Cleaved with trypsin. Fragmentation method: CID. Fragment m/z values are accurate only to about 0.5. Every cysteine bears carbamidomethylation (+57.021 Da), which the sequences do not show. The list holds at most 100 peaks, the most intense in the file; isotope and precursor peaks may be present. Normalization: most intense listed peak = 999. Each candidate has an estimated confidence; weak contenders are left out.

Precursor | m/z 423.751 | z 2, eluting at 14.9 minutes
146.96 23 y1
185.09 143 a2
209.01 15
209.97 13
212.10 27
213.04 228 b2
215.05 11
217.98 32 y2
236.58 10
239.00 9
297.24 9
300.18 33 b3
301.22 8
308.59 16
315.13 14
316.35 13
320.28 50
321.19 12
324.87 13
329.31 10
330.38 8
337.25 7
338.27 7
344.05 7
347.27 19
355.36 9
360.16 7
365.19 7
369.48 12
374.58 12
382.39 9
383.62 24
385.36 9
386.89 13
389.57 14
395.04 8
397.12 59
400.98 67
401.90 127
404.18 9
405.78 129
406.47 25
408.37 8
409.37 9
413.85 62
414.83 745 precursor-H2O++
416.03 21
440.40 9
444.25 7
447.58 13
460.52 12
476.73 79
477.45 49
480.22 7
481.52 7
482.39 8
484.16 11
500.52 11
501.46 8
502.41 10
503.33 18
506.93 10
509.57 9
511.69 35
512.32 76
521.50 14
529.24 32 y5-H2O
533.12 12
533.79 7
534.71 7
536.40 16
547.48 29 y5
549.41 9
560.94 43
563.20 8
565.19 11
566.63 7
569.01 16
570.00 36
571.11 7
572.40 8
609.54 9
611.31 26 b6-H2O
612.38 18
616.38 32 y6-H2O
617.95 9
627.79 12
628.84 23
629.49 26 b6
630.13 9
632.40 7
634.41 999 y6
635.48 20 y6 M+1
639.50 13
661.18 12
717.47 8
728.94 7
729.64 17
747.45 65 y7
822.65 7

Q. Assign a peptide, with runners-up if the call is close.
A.
#1 VLSSIEAK	99%